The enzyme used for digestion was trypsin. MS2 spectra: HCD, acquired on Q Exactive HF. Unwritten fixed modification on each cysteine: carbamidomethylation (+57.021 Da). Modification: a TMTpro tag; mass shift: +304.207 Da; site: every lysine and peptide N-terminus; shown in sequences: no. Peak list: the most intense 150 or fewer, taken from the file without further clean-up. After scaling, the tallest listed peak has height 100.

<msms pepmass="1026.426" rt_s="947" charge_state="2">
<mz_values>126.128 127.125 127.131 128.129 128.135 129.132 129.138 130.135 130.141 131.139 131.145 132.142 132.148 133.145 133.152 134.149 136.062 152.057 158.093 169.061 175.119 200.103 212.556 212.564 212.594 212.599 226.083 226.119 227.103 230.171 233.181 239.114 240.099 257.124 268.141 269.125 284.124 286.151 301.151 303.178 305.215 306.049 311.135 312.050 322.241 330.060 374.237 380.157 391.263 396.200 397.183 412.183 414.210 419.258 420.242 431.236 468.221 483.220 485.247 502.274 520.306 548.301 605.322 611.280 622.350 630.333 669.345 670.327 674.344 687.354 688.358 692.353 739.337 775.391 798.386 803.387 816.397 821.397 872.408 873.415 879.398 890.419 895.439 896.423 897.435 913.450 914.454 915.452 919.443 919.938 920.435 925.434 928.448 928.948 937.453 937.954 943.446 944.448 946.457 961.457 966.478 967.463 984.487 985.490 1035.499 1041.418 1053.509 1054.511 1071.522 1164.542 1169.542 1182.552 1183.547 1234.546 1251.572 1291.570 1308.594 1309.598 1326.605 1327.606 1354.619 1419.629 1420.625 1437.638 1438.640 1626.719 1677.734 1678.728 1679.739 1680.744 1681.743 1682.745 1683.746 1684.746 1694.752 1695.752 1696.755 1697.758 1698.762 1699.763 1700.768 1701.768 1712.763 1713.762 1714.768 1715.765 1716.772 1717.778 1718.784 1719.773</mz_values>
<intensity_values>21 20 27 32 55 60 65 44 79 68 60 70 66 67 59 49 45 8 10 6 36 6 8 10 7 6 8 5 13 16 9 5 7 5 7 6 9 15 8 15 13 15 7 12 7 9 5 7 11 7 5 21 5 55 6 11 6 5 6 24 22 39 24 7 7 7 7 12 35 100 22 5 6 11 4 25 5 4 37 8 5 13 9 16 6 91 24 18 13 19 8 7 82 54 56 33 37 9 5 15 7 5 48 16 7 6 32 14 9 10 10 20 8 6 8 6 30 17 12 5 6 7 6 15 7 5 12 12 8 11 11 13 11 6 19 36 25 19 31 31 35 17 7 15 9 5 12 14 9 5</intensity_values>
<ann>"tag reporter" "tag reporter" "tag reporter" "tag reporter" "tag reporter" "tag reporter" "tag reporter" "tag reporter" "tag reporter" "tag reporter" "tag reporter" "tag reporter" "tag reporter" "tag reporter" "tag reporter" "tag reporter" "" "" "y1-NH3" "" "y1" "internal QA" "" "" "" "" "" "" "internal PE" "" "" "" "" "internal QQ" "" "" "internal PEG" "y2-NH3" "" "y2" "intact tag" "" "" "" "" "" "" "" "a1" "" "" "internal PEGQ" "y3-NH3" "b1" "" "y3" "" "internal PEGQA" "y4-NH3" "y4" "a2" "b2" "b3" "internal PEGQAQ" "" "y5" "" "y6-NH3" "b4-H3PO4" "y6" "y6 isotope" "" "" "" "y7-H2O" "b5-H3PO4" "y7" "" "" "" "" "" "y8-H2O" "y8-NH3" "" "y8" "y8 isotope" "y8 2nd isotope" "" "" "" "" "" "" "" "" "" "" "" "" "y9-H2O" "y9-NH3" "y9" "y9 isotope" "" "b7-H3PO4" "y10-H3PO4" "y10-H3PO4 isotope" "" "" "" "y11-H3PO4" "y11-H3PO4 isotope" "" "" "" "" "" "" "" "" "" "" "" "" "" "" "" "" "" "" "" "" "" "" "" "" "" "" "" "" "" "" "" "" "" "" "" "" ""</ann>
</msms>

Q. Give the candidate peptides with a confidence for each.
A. NEGS(ph)ES(ph)APEGQAQQR
Chance of being right: 99%